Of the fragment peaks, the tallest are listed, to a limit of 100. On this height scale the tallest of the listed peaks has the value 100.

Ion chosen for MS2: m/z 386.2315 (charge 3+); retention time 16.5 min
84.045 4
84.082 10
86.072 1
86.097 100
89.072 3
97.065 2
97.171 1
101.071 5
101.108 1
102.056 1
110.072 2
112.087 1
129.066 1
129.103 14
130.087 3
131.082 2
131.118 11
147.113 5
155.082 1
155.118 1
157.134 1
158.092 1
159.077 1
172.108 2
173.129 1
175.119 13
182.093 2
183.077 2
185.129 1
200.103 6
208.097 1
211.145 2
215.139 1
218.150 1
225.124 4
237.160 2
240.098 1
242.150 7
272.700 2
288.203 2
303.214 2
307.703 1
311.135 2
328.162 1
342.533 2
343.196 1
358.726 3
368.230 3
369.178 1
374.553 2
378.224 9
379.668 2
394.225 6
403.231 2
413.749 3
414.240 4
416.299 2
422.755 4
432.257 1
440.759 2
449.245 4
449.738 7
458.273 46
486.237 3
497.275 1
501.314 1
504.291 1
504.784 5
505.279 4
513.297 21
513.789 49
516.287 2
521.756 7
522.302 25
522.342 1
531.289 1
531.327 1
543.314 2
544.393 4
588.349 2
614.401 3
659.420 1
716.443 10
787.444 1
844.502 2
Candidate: IQAQGDKIRK
Chance of being right: 0.99
Close rivals: none
Calculated monoisotopic mass: 1155.6724 Da | Matched intensity: 71% | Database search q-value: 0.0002 | Observed mass: 1155.673 Da | Residues whose order the peaks leave open: none
Fragment annotation: y1 at 147.113, y2 at 303.214, y3 at 416.299, y4 at 544.393, y4(2+) at 272.700, y5 at 659.420, y6 at 716.443, y6(2+) at 358.726, y7 at 844.502, y7(2+) at 422.755, y8(2+) at 458.273, y9(2+) at 522.302, b2 at 242.150, y1-18 at 129.103, y1-17 at 130.087, y7-18(2+) at 413.749, y7-17(2+) at 414.240, y9-18(2+) at 513.297, y9-17(2+) at 513.789, b2-17 at 225.124, b9-17(2+) at 497.275, QA-28 internal at 172.108, QA internal at 200.103, QAQ internal at 328.162, imm Q-17 at 84.045, imm K-17 at 84.082, imm L/I at 86.097, imm Q at 101.071, imm K at 101.108, imm R-17 at 112.087

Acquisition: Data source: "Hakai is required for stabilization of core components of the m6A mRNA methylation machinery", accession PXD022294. Source organism: Drosophila melanogaster. Recorded for this sample: strain: S2R+; material: cells; genotype: control knockdown (lacZ dsRNA). Proteolysis: trypsin. Acquisition: HCD on Q Exactive Plus.